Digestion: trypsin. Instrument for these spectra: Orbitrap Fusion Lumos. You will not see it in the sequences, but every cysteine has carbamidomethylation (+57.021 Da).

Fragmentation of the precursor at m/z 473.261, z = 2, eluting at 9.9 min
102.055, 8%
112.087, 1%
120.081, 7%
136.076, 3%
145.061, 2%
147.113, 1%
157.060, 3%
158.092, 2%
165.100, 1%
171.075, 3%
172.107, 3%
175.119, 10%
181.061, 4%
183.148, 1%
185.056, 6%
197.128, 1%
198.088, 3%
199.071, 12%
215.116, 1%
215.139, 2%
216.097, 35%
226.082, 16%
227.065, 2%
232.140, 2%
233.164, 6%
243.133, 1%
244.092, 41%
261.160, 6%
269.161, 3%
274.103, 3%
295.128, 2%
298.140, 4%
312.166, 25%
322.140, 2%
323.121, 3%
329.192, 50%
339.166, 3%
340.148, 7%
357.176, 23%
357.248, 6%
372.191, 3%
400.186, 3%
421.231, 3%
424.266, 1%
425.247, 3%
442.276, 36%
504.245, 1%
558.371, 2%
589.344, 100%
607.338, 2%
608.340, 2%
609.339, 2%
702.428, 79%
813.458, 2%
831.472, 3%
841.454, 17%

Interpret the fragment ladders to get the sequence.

With m/z 473.261 and charge 2+, the precursor has a neutral mass of 944.507 Da.

Stepping through the y ions from the C-terminus, beginning from water plus a proton (19.018):
y1 175.119: +156.101 = R
y2 232.140: +57.021 = G
y3 329.192: +97.052 = P
y4 442.276: +113.084 = L/I
y5 589.344: +147.068 = F
y6 702.428: +113.084 = L/I
y7 831.472: +129.044 = E
Intact peptide (MH+) less the final y ion: 114.04 = N

b ladder, read from the N-terminal end, beginning with a proton (1.007):
b2 244.092: +243.085 = a mass that would fit D + Q, or E + N, or G + W
b3 357.176: +113.084 = L/I
b4 504.245: +147.069 = F

The matched peptide is NELFLPGR, calculated mass 944.508 Da. The steps do not tell L from I, so the letters chosen there are not shown by the ladders.

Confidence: confident, 99%
Fragment annotation:
102.055	imm E
112.087	imm R-NH3
120.081	imm F
158.092	y1-NH3
175.119	y1
215.116	y2-NH3
215.139	internal EL-CO
216.097	a2
226.082	b2-H2O
227.065	b2-NH3
232.140	y2
233.164	internal LF-CO
243.133	internal EL
244.092	b2
261.160	internal LF
312.166	y3-NH3
329.192	y3
339.166	b3-H2O
340.148	b3-NH3
357.176	b3
424.266	y4-H2O
425.247	y4-NH3
442.276	y4
504.245	b4
589.344	y5
702.428	y6
813.458	y7-H2O
831.472	y7